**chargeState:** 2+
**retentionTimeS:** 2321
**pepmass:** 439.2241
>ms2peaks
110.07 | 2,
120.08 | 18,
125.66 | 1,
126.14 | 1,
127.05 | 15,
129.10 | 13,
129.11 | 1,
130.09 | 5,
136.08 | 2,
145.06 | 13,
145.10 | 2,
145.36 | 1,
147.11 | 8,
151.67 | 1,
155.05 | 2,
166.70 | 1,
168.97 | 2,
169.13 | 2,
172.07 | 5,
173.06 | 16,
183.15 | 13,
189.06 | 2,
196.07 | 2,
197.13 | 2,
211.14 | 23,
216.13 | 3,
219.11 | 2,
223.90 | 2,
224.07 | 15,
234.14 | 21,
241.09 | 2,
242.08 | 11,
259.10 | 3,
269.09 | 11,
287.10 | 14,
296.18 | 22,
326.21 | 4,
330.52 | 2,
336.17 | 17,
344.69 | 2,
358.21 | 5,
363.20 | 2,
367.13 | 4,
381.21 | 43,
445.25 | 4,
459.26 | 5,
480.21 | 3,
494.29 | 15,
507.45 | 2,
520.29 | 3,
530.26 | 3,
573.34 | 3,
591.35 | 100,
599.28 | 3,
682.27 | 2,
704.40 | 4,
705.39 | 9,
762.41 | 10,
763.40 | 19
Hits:
- N[Deamidated]GNPLFSK 98%
Monoisotopic mass: 876.4341 Da; Intensity explained: 75%; Cleavages seen: 7 of 7; Observed mass: 876.434 Da; Order not fixed by the main ion series: none
Ion assignments: 147.11 [y1] | 234.14 [y2] | 381.21 [y3] | 494.29 [y4] | 591.35 [y5] | 296.18 [y5²⁺] | 705.39 [y6] | 762.41 [y7] | 173.06 [b2] | 287.10 [b3] | 129.10 [y1-H2O] | 130.09 [y1-NH3] | 216.13 [y2-H2O] | 363.20 [y3-H2O] | 573.34 [y5-H2O] | 344.69 [y6-NH3²⁺] | 155.05 [b2-H2O] | 269.09 [b3-H2O] | 367.13 [b4-NH3] | 480.21 [b5-NH3] | 145.06 [a2] | 259.10 [a3] | 172.07 [internal GN] | 183.15 [internal PL-CO] | 211.14 [internal PL] | 358.21 [internal PLF] | 445.25 [internal PLFS] | 120.08 [immonium F]

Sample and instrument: The origin of the sample is Homo sapiens. Note that fragmentation was by HCD.